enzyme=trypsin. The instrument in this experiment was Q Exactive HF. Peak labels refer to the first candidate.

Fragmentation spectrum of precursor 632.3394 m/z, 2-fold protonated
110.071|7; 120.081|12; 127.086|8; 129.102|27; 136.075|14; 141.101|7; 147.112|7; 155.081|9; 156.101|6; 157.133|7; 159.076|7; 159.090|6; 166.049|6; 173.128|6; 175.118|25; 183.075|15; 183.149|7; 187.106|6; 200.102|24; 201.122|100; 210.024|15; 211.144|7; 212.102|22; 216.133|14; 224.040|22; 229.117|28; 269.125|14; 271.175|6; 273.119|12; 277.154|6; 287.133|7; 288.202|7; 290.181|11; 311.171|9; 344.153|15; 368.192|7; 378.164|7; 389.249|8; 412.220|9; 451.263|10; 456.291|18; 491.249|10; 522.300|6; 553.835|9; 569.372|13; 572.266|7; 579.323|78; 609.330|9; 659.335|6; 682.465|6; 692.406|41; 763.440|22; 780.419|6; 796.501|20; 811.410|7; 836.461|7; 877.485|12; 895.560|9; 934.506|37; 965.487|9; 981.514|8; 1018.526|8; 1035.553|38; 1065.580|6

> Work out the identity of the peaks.
m/z 175.118: y1 +R
m/z 288.202: y2 +I
m/z 451.263: y3 +Y
m/z 522.300: y4 +A
m/z 579.323: y5 +G
m/z 692.406: y6 +I
m/z 763.440: y7 +A
m/z 877.485: y8 +N
m/z 934.506: y9 +G
m/z 1035.553: y10 +T
m/z 229.117: b2 +DI
m/z 572.266: b6
m/z 271.175: y2-NH3
m/z 1018.526: y10-NH3
m/z 201.122: a2
m/z 159.076: internal TG
m/z 273.119: internal TGN
m/z 277.154: internal YI
m/z 344.153: internal TGNA
m/z 136.075: imm Y

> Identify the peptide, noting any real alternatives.
DITGNAIGAYIR
Confidence: 0.99

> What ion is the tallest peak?
Ion a2 is the peak at m/z 201.122: the first 2 residues (DI), charge 1+, minus CO.

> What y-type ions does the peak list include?
y1, y2, y3, y4, y5, y6, y7, y8, y9 and y10.